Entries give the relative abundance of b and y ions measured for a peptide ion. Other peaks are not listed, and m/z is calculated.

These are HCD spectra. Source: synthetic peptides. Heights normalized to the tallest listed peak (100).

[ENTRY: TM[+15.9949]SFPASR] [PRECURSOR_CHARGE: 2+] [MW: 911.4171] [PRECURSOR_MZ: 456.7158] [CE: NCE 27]
175.119: 2 = y1
215.624: 3 = y4(2+)
249.090: 28 = b2
262.151: 1 = y2
333.188: 2 = y3
336.122: 8 = b3
406.192: 6 = y7(2+)
430.241: 53 = y4
483.191: 1 = b4
577.309: 16 = y5
664.341: 100 = y6
811.377: 3 = y7
END

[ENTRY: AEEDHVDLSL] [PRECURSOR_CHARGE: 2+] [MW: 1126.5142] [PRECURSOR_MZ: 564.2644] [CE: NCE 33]
110.071: 10 = H immonium
132.102: 65 = y1
201.087: 21 = b2
219.134: 61 = y2
330.130: 2 = b3
398.659: 8 = b7(2+)
498.717: 3 = b9(2+)
582.215: 32 = b5
681.284: 32 = b6
796.311: 100 = b7
909.395: 41 = b8
927.442: 7 = y8
996.427: 16 = b9
END

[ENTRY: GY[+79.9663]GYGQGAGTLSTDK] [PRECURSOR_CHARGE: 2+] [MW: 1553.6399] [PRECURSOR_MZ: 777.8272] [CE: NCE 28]
147.113: 7 = y1
262.140: 6 = y2
301.058: 28 = b2
358.080: 52 = b3
450.219: 30 = y4
521.143: 11 = b4
563.304: 21 = y5
664.351: 7 = y6
706.223: 7 = b6
721.373: 43 = y7
792.410: 8 = y8
834.282: 7 = b8
849.431: 76 = y9
977.490: 10 = y10
1034.511: 100 = y11
1197.575: 11 = y12
1254.596: 11 = y13
END